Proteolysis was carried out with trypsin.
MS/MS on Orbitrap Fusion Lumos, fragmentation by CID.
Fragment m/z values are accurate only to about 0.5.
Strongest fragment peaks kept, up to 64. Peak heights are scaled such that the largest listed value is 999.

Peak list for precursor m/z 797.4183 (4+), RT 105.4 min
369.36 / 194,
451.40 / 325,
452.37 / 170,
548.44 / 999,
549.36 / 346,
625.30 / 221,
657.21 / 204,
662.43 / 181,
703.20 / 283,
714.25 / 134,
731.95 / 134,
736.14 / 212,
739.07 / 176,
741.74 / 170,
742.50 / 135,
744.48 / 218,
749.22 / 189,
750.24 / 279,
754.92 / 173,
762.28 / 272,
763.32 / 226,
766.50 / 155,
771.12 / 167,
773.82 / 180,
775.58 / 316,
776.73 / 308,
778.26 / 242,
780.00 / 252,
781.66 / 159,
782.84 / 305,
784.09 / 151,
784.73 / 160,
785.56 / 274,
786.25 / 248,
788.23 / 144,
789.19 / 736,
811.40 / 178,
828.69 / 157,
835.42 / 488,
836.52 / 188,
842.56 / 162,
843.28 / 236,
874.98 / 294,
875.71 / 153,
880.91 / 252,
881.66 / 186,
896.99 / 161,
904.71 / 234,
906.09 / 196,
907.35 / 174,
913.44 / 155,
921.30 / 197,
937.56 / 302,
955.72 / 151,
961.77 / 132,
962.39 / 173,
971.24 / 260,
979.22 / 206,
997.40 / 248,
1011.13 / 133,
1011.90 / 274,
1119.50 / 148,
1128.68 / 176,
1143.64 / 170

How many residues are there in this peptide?
23 residues in total.

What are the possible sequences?
#1 (tmtpro)-TPGTWNHITDQIGM(ox)FSFTGLNPK(tmtpro)	very high

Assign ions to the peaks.
  451.40 y1
  548.44 y2
  549.36 y2 M+1
  657.21 b9^2+
  662.43 y3
  775.58 y4
  835.42 b12^2+